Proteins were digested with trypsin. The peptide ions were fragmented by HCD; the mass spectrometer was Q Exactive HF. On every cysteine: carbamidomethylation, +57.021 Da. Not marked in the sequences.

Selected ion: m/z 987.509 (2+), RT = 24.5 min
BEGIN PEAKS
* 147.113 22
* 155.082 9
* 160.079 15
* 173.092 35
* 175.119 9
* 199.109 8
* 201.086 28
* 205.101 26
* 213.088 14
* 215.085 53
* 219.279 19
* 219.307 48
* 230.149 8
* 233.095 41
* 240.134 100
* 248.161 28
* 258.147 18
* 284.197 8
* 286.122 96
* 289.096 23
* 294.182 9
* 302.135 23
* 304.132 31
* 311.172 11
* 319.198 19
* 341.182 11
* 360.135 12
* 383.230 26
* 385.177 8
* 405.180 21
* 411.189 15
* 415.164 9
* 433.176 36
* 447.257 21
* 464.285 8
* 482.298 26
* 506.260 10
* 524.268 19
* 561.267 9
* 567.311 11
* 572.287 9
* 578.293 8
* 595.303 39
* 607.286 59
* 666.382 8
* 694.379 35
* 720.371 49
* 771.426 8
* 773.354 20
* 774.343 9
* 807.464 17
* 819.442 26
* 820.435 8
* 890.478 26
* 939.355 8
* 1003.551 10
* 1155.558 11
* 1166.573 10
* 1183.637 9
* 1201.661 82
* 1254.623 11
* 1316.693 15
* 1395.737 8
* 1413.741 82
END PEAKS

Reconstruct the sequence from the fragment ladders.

The precursor ion at m/z 987.509 carries charge 2+, so its neutral mass is 1973.003 Da.

Here is the y series, read from the C-terminus and starting from water plus a proton (19.018):
y1 147.113: +128.095 = K
y2 248.161: +101.048 = T
y3 319.198: +71.037 = A
y? 447.257: +128.059 = a gap that may be Q, or A + G (this step gives no order)
y? 607.286: +160.029 = C(+57.02)
y? 720.371: +113.085 = L/I
y? 819.442: +99.071 = V
y? 890.478: +71.036 = A
y? 1003.551: +113.073 = L/I
y? 1201.661: +198.110 = a gap that may be P + T (this step gives no order)
y? 1316.693: +115.032 = D
y? 1413.741: +97.048 = P
Difference between MH+ and the last y ion: 560.27 = a gap, not read here

b series, reading in from the N-terminus, initial value a proton (1.007):
b2 233.095: +232.088 = a gap that may be M + T (this step gives no order)
b3 304.132: +71.037 = A
b4 433.176: +129.044 = E
b5 561.267: +128.091 = K
b7 773.354: +212.087 = a gap that may be D + P (this step gives no order)
b? 1155.558: +382.204 = a gap, not read here
b? 1254.623: +99.065 = V

Partial sequence: <gap 232.088>AEKPD<gap 198.110>LAVLC<gap 128.059>ATK. Each L may be isoleucine.

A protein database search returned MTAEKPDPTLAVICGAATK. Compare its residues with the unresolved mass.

232.088 = MT (calculated 232.088)
198.110 = PT (calculated 198.100)
128.059 = GA (calculated 128.059)
The peptide's calculated mass is 1972.996 Da.

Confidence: 0.99
Identified fragments:
240.134,EK-H2O internal
286.122,b3-H2O
1413.741,y14
1201.661,y12
607.286,y6
215.085,b2-H2O
720.371,y7
233.095,b2
433.176,b4
173.092,TA internal
304.132,b3
248.161,y2
201.086,AE internal
383.230,PTLA internal
205.101,a2
890.478,y9
819.442,y8
482.298,PTLAV internal
302.135,TAE internal
289.096,CGA internal
147.113,y1
447.257,y5
405.180,a4
773.354,b7
524.268,PDPTL internal
319.198,y3
258.147,EK internal
1316.693,y13
411.189,PDPT internal
213.088,PD internal
360.135,CGAA internal
1254.623,b12
1155.558,b11
341.182,KPD internal
1003.551,y10
561.267,b5
155.082,TA-H2O internal
1183.637,y12-H2O
415.164,b4-H2O
578.293,b11²⁺
230.149,y2-H2O
1395.737,y14-H2O
199.109,PT internal
284.197,LAV internal
771.426,y15²⁺